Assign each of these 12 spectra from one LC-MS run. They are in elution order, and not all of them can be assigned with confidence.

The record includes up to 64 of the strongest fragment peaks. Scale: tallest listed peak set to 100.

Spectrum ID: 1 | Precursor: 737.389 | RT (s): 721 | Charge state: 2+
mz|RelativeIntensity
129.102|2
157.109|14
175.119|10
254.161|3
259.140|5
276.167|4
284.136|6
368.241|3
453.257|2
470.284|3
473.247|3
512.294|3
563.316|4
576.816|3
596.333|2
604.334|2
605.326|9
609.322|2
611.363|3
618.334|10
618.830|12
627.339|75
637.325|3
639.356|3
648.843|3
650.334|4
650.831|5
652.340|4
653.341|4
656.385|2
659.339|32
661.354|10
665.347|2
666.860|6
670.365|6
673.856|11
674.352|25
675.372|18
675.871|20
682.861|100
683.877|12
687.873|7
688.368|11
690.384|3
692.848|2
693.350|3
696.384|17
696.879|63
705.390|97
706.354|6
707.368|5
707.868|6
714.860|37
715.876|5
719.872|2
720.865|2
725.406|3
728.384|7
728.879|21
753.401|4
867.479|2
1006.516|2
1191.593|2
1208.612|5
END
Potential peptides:
1. RPAQSVNR[+28.0313]GGM[+15.9949]TR [40%]
2. other [60%]
Observed mass: 1472.763 Da
Explained peaks:
157.109	y1-18
175.119	y1
254.161	b2
259.140	y2-17
276.167	y2
453.257	b4
473.247	y5-64
611.363	a6
627.339	y12-64^2+
639.356	b6
650.334	b12^2+
650.831	y12-17^2+
659.339	y12^2+
705.390	prec-64^2+
725.406	a7
728.384	prec-18^2+
728.879	prec-17^2+
753.401	b7

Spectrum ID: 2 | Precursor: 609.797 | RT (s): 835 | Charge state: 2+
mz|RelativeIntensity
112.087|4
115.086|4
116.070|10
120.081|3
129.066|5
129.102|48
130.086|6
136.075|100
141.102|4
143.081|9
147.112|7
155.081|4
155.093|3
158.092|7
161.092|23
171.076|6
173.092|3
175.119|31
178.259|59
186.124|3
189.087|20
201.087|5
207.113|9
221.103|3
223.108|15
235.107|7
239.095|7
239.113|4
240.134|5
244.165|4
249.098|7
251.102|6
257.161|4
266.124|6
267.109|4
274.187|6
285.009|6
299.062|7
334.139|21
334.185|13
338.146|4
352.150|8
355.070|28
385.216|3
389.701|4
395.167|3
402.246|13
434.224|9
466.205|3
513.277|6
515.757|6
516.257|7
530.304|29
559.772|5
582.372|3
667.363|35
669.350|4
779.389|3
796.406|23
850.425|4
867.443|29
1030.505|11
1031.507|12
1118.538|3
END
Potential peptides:
1. TSYAQ[+0.9840]HQQVR [99%]
Mods: deamidation on Q5 | Observed mass: 1217.579 Da | Order taken from the database: T1-S2
Explained peaks:
112.087	imm(R-17)
136.075	imm(Y)
158.092	y1-17
161.092	a2
171.076	b2-18
173.092	AQ[+0.9840]-28 internal
175.119	y1
189.087	b2
201.087	AQ[+0.9840] internal
207.113	YA-28 internal
223.108	SY-28 internal
235.107	YA internal
239.113	Q[+0.9840]H-28 internal
251.102	SY internal
257.161	y2-17
266.124	HQ internal
267.109	Q[+0.9840]H internal
274.187	y2
334.139	b3-18
334.185	y5^2+
338.146	AQ[+0.9840]H internal
352.150	b3
385.216	y3-17
395.167	Q[+0.9840]HQ internal
402.246	y3
434.224	y7^2+
466.205	AQ[+0.9840]HQ internal
513.277	y4-17
515.757	y8^2+
516.257	y8^2+ isotope
530.304	y4
667.363	y5
796.406	y6
867.443	y7
1030.505	y8
1031.507	y8 isotope

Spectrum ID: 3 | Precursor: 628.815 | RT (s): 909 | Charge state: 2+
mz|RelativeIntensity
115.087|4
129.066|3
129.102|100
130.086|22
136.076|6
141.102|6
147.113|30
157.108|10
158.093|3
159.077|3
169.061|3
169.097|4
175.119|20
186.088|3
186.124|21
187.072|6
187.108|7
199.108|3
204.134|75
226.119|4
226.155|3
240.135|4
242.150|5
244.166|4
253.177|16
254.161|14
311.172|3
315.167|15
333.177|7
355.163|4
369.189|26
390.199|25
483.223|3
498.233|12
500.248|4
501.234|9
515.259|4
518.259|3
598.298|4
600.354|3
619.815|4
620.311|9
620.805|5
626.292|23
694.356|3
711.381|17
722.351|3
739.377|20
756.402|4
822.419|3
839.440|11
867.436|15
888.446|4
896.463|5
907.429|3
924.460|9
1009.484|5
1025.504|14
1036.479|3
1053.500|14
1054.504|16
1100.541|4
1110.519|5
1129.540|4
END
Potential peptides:
1. RPDQ[+0.9840]QLQGEGK [95%]
Mods: deamidation on Q4 | Observed mass: 1255.615 Da | Order taken from the database: R1-P2
Explained peaks:
129.102	y1-18
130.086	y1-17
147.113	y1
158.093	QG-28 internal
159.077	GE-28 internal
169.061	GE-18 internal
186.088	QG internal
186.124	y2-18
187.072	GE internal
187.108	y2-17
204.134	y2
242.150	QL internal
254.161	b2
315.167	y3-18
333.177	y3
369.189	b3
390.199	y4
498.233	b4
500.248	y5-18
501.234	y5-17
518.259	y5
598.298	a5
619.815	prec-18^2+
626.292	b5
711.381	a6
722.351	b6-17
739.377	b6
839.440	a7
867.436	b7
888.446	y8
896.463	a8
907.429	b8-17
924.460	b8
1025.504	a9
1036.479	b9-17
1053.500	b9
1054.504	b9 isotope
1110.519	b10

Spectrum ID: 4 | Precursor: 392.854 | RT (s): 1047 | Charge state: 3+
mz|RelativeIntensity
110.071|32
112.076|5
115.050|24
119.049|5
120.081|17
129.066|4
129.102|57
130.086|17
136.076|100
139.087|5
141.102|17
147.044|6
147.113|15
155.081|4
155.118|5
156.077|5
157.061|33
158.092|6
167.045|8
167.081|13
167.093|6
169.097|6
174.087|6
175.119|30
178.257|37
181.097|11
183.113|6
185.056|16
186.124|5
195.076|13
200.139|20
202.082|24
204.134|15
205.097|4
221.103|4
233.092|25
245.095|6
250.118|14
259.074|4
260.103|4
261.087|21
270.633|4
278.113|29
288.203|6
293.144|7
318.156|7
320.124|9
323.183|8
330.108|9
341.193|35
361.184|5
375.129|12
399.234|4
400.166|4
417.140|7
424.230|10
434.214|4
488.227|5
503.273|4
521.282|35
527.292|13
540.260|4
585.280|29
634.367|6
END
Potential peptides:
1. SNYNLPM[+15.9949]H[+57.0215]K [70%]
2. other [30%]
Observed mass: 1175.540 Da
Explained peaks:
110.071	imm(H)
129.102	y1-18
130.086	y1-17
136.076	imm(Y)
147.113	y1
174.087	a2
185.056	b2-17
202.082	b2
293.144	y4^2+
323.183	y2-18
341.193	y2
424.230	y3-64
488.227	y3
521.282	y4-64
585.280	y4
634.367	y5-64

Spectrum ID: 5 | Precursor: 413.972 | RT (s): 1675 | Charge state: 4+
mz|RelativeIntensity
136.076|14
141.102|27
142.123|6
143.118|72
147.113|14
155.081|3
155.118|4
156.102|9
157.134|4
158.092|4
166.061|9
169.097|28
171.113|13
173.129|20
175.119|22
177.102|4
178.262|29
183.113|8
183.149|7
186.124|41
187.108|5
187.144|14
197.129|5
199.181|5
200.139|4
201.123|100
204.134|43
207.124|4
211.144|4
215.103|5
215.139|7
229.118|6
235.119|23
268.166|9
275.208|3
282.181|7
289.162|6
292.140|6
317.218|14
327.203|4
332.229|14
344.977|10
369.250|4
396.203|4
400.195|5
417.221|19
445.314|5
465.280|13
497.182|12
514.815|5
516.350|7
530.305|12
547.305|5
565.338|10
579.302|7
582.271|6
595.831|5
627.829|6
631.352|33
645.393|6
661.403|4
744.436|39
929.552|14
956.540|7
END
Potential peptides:
1. AVDIPHM[+15.9949]DIEALKK[+57.0215] [60%]
2. AVDIPHM[+15.9949]DIEALK[+57.0215]K [15%]
3. other [25%]
Localization is not certain.
Observed mass: 1651.859 Da
Explained peaks (first sequence):
143.118	a2
171.113	b2
186.124	y1-18
187.108	y1-17
204.134	y1
332.229	y2
445.314	y3
497.182	PHM[+15.9949]D internal
516.350	y4
547.305	y9-64^2+
579.302	y9^2+
595.831	y10-64^2+
627.829	y10^2+
645.393	y5
956.540	y8-64

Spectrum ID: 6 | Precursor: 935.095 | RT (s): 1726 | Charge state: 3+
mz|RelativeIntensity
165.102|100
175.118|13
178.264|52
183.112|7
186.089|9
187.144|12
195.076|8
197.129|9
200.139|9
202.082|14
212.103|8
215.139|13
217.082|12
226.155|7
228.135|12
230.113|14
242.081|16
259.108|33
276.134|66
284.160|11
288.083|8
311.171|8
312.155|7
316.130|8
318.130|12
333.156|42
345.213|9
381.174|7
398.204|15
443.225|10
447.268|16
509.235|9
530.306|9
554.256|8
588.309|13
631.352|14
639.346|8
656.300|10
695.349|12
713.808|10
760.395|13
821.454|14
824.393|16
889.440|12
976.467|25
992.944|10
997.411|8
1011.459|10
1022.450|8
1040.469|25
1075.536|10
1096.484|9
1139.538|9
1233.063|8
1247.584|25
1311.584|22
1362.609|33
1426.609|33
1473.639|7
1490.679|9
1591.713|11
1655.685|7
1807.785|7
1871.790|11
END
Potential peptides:
1. FQGASNLTLSETQN[+0.9840]GDVSEETM[+15.9949]GSRK [90%]
Mods: deamidation on N14 and oxidation on M22 | Observed mass: 2802.263 Da | Order taken from the database: F1-Q2, A4-T8, S10-Q13, G15-D16, S18-E19, T21-M22, G23-K26
Explained peaks:
259.108	b2-17
276.134	b2
288.083	N[+0.9840]GD internal
316.130	b3-17
318.130	SET internal
333.156	b3
447.268	y4
530.306	y5-64
631.352	y6-64
656.300	y12^2+
695.349	y6
713.808	y13^2+
760.395	y7-64
824.393	y7
889.440	y8-64
976.467	y9-64
992.944	y18^2+
1022.450	y9-18
1040.469	y9
1075.536	y10-64
1139.538	y10
1247.584	y12-64
1311.584	y12
1362.609	y13-64
1426.609	y13
1490.679	y14-64
1591.713	y15-64
1807.785	y17-64
1871.790	y17

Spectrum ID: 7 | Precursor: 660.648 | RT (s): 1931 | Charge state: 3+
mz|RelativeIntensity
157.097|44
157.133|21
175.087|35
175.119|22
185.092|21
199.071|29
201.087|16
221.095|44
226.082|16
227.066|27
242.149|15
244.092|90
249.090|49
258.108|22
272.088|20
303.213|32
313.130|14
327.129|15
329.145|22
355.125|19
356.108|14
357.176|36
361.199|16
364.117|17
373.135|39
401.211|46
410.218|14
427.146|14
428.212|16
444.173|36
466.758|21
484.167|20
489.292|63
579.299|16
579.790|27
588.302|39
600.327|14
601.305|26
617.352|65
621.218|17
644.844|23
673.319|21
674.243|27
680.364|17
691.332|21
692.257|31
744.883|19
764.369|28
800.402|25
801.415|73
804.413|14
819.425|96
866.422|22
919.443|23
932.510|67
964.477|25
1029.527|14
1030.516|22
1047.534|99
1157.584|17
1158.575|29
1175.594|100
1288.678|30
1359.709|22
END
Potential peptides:
1. M[+15.9949]TDQEAIQDLW[+15.9949]QWRK [90%]
Mods: oxidation on M1 and oxidation on W11 | Observed mass: 1978.922 Da | Order taken from the database: M1-T2, R14-K15
Explained peaks:
185.092	b2-64
201.087	EA internal
221.095	a2
242.149	IQ internal
244.092	DQ internal
249.090	b2
258.108	QE internal
303.213	y2
329.145	QEA internal
355.125	DQE-18 internal
357.176	IQD internal
364.117	b3
373.135	DQE internal
410.218	y5^2+
428.212	AIQD internal
444.173	DQEA internal
466.758	y6^2+
489.292	y3
579.299	y8-18^2+
579.790	y8-17^2+
588.302	y8^2+
600.327	y4-17
617.352	y4
621.218	b5
644.844	y9^2+
673.319	W[+15.9949]QWR internal
674.243	b6-18
680.364	y10^2+
692.257	b6
744.883	y11^2+
800.402	y12-17^2+
819.425	y5
866.422	y13^2+
932.510	y6
1029.527	y7-18
1030.516	y7-17
1047.534	y7
1157.584	y8-18
1158.575	y8-17
1175.594	y8
1288.678	y9
1359.709	y10

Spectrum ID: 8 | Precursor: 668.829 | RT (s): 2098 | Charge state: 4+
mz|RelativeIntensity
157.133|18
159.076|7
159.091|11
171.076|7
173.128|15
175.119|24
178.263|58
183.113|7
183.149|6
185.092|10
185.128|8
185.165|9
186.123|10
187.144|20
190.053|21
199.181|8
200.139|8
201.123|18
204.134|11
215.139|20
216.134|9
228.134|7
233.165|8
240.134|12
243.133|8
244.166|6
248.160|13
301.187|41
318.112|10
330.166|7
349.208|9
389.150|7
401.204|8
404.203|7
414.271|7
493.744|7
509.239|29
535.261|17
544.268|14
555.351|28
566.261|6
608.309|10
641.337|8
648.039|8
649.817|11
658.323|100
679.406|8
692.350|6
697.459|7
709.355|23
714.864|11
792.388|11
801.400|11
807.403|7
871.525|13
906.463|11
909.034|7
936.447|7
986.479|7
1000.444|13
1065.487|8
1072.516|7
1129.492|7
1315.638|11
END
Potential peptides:
1. ALNEHHVNATLDLIEGSM[+15.9949]TVC[+57.0215]TTK picked at isotope +2 [99%]
Mods: oxidation on M18 and carbamidomethylation on C21 | Observed mass: 2671.287 Da (M+2 peak) | Order taken from the database: A1-L2, N3-V7, N8-A9, L11-D12, G16-M18, T23-K24
Explained peaks:
157.133	a2
185.128	b2
248.160	y2
330.166	TLD internal
349.208	y3
401.204	b7^2+
493.744	b9^2+
509.239	y4
535.261	b10-18^2+
544.268	b10^2+
608.309	y5
649.817	b12-17^2+
658.323	b12^2+
709.355	y6
714.864	b13^2+
792.388	y14^2+
801.400	b7
936.447	y9-64
986.479	b9
1000.444	y9
1065.487	y10-64
1129.492	y10
1315.638	b12

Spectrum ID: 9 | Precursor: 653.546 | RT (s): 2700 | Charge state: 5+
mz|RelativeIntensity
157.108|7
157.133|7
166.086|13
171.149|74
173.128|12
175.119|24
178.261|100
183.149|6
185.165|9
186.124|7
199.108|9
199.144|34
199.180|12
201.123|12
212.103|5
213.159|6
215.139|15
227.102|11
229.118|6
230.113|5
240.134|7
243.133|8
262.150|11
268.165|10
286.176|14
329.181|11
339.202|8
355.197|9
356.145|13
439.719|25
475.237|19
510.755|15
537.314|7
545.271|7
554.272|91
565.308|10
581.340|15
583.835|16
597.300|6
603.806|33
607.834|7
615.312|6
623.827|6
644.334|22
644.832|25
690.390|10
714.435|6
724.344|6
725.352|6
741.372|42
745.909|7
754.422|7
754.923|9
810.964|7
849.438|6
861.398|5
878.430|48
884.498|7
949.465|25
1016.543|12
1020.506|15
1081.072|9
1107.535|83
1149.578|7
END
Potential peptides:
1. EKPYFPIPEEYTFIQNVPLEDRVRGPK picked at isotope +2 [90%]
Mods: none | Observed mass: 3262.694 Da (M+2 peak) | Order taken from the database: E1-P3, Y4-E9, Y11-T12, N16-V17, P18-R22, V23-K27
Explained peaks:
186.124	y5^3+
240.134	b2-18
355.197	b3
583.835	y10^2+
690.390	y12^2+
745.909	y13-17^2+
754.422	y13^2+
754.923	y13^2+ isotope
810.964	y14^2+
884.498	y15^2+
1016.543	y17^2+
1081.072	y18^2+

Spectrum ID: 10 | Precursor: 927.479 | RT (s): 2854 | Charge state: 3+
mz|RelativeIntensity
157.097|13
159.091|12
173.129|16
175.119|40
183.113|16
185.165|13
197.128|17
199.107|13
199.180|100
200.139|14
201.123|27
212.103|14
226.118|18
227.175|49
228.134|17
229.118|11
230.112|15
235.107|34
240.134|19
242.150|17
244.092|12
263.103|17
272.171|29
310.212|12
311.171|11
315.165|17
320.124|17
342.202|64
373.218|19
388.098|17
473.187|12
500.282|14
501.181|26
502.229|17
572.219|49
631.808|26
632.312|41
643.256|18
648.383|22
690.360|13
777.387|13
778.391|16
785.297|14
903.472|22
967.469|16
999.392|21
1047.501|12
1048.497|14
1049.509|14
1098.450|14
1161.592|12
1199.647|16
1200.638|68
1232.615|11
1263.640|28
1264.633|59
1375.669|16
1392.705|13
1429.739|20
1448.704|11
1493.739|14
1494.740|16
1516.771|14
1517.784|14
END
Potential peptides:
1. LLDFGSLSNLQVTQPTVGM[+15.9949]N[+0.9840]FKTPR [90%]
Mods: oxidation on M19 and deamidation on N20 | Observed mass: 2779.415 Da | Order taken from the database: F4-V12, T13-Q14, P15-V17, G18-N20, F21-K22
Explained peaks:
175.119	y1
199.180	a2
227.175	b2
272.171	y2
315.165	LSN internal
320.124	DFG internal
342.202	b3
373.218	y3
502.229	PTVGM[+15.9949] internal
648.383	y5
903.472	y8-64
967.469	y8
1049.509	y9-17
1200.638	y11-64
1264.633	y11
1375.669	y12-17
1429.739	y13-64
1493.739	y13
1494.740	y13 isotope

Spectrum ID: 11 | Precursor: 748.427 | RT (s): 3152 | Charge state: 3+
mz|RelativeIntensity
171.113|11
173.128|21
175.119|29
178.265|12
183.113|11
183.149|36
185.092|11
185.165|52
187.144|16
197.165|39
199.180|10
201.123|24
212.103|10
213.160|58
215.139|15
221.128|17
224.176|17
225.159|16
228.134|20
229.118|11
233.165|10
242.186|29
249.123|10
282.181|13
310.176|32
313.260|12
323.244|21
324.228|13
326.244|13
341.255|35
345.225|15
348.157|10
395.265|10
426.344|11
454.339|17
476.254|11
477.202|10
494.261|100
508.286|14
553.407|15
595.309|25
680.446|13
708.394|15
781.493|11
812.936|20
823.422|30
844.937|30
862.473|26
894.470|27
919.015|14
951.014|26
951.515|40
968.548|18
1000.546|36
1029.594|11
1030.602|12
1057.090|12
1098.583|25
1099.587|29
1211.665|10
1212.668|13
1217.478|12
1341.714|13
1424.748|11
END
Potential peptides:
1. KLVIVSLM[+15.9949]ELFKDITPSYK picked at isotope +3 [99%]
Mods: oxidation on M8 | Observed mass: 2242.259 Da (M+3 peak) | Order taken from the database: K1-L2, S6-E9, P16-S17, Y18-K19
Explained peaks:
224.176	b2-18
225.159	b2-17
242.186	b2
310.176	y2
313.260	a3
323.244	b3-18
324.228	b3-17
326.244	LVI internal
341.255	b3
348.157	SLM[+15.9949] internal
426.344	a4
454.339	b4
476.254	y4-18
477.202	SLM[+15.9949]E internal
494.261	y4
553.407	b5
595.309	y5
708.394	y6
823.422	y7
951.515	y8
1029.594	b9
1030.602	b9 isotope
1098.583	y9
1099.587	y9 isotope
1211.665	y10
1212.668	y10 isotope

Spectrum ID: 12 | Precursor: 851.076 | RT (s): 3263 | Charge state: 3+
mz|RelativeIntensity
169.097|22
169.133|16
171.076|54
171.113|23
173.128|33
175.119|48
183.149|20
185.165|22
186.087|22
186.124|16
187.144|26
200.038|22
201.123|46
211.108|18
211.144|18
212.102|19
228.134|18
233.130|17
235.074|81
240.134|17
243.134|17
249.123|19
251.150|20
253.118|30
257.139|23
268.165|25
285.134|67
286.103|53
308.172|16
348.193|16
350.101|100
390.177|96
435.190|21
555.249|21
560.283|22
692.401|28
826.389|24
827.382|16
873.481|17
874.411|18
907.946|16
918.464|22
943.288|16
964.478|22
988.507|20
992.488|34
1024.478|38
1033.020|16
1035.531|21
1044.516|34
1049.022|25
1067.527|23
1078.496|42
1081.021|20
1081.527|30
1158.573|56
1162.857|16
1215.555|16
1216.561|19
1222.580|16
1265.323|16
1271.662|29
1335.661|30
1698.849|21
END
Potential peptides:
1. SM[+15.9949]DIDDFIRLLHGFNAEGIHFS picked at isotope +1 [99%]
Mods: oxidation on M2 | Observed mass: 2550.206 Da (M+1 peak) | Order taken from the database: S1-M2, D5-R9, G13-F14, N15-E17, F21-S22
Explained peaks:
171.076	b2-64
235.074	b2
253.118	y2
286.103	b3-64
308.172	LHG internal
350.101	b3
390.177	y3
555.249	b9^2+
560.283	y5
874.411	y8
1024.478	b18^2+
1044.516	y18^2+
1078.496	y10
1081.021	b19^2+
1081.527	b19^2+ isotope
1158.573	y20^2+
1215.555	y11
1216.561	y11 isotope
1222.580	b10
1271.662	b11-64
1335.661	b11

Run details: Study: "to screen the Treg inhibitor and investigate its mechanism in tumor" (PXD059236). The sample analysed here came from Homo sapiens. 293T-RUNX1-Clu-Myc cells pretreated with MG132 (5 µM, 1 h), then Lac for 6 h; anti-RUNX1 or IgG immunoprecipitation, SDS-PAGE with silver staining, gel strips cut into 2 mm slices, in-gel digestion; Orbitrap Fusion Lumos LC-MS/MS. Sample details: strain: HEK293T expressing RUNX1-Clu-Myc; genotype: overexpression of RUNX1-Clu-Myc; treatment: MG132 then Lanatoside C; dose: MG132 5 µM; time: MG132 1 h, then Lanatoside C 6 h. Digestion protease: trypsin. Instrument and fragmentation method: Orbitrap Fusion Lumos, HCD.